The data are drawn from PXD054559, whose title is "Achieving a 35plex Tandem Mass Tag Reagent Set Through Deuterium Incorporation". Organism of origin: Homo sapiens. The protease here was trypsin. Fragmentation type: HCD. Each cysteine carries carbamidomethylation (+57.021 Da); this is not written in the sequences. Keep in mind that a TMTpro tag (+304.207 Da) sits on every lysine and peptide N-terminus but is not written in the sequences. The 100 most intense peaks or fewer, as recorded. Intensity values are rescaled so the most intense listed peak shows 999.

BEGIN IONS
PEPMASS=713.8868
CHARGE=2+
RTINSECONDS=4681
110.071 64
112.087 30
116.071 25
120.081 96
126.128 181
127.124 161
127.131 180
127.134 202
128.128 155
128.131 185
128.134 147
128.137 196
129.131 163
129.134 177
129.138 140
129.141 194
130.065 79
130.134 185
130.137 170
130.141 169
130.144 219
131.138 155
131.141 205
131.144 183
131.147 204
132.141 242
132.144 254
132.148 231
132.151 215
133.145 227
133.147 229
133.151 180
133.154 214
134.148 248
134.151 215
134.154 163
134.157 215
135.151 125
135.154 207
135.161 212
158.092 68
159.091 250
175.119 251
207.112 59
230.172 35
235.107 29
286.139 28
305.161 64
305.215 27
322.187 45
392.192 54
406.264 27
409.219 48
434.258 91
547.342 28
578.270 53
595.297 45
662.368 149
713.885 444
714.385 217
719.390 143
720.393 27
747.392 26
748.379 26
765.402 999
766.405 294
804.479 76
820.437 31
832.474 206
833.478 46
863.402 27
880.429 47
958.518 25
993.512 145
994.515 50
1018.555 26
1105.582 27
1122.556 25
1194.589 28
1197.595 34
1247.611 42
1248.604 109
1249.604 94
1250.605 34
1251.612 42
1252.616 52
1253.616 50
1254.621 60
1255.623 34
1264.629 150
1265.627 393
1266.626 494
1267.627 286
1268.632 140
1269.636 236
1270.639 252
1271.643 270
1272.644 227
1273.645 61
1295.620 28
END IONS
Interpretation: ELDGLWSFR (prob. 99%)
Theoretical neutral mass: 1425.7577 Da
Precursor error: +0.9 ppm
Explained intensity: 76%
Bond coverage: 8 of 8
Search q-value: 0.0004
Observed mass: 1425.759 Da
Residues whose order the peaks leave open: none
Ions assigned: y6 at 765.40; precursor++ at 713.89; y6 isotope at 766.41; tag reporter at 132.14; y1 at 175.12; Imm-W at 159.09; tag reporter at 134.15; tag reporter at 132.14; tag reporter at 132.15; tag reporter at 133.15; tag reporter at 133.15; tag reporter at 130.14; precursor++ isotope at 714.39; tag reporter at 132.15; tag reporter at 134.15; tag reporter at 134.16; tag reporter at 133.15; tag reporter at 135.16; tag reporter at 135.15; b5 at 832.47; tag reporter at 131.14; tag reporter at 131.15; tag reporter at 127.13; tag reporter at 128.14; tag reporter at 129.14; tag reporter at 130.13; tag reporter at 128.13; tag reporter at 131.14; tag reporter at 126.13; tag reporter at 133.15; tag reporter at 127.13; tag reporter at 129.13; tag reporter at 130.14; tag reporter at 130.14; tag reporter at 134.15; tag reporter at 129.13; tag reporter at 127.12; tag reporter at 128.13; tag reporter at 131.14; b3 at 662.37; tag reporter at 128.13; y8 at 993.51; b4 at 719.39; tag reporter at 129.14; tag reporter at 135.15; Imm-F at 120.08; b1 at 434.26; a5 at 804.48; y1-NH3 at 158.09; y2-NH3 at 305.16; internal SF-CO at 207.11; y3-NH3 at 392.19; y4-NH3 at 578.27; y8 isotope at 994.52; y3 at 409.22; y7 at 880.43; b5 isotope at 833.48; y4 at 595.30; y2 at 322.19; Imm-R-NH3 at 112.09; internal SF at 235.11; internal LDG at 286.14; b2 at 547.34; a1 at 406.26; y7-NH3 at 863.40; b4 isotope at 720.39; intact tag at 305.22; b7 at 1105.58; y6-H2O at 747.39; b6 at 1018.56; y6-NH3 at 748.38